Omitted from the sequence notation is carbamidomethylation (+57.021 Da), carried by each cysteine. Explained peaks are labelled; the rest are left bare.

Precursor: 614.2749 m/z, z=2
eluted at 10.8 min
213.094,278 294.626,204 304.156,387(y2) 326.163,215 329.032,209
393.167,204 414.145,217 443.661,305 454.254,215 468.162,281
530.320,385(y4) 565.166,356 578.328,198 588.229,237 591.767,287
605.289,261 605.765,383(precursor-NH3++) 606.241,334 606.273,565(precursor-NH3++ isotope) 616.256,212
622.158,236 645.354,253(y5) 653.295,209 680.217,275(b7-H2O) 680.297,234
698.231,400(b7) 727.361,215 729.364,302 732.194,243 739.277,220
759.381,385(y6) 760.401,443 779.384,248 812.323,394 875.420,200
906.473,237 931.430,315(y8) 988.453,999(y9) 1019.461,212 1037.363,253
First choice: QE(-h2o)GGDNDLIER
Reliability: 90%
Runners-up: none found
PTMs: dehydration on E2; Error: -14.2 ppm; Share of listed intensity explained: 36%; Bond coverage: 6 of 10; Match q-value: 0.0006; Residues the ladder does not order: Q1-E2, G4-D5, E10-R11

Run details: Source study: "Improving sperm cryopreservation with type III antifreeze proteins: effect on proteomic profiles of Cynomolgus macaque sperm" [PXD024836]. Sample conditions: organism: Macaca fascicularis; material: sperm. Proteins were digested with trypsin. What were the spectra measured on? timsTOF Pro.